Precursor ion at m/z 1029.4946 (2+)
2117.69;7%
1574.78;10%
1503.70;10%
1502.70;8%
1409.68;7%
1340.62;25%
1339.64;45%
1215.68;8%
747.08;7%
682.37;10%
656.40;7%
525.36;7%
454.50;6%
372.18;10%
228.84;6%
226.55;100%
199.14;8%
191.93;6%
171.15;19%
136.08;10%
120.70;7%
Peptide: EIEIAYPAASDTDFNFVR
Conf.: tentative, 60%
Measured neutral mass: 2056.975 Da
Fragment ions:
1339.64 y12
682.37 y5
372.18 b3
136.08 imm. Y
1503.70 y13 M+1
1502.70 y13

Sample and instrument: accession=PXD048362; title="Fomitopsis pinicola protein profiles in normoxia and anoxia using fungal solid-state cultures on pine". The origin of the sample is Fomitopsis pinicola. Digestion of the proteins employed trypsin. The spectra were recorded on Orbitrap Exploris 480.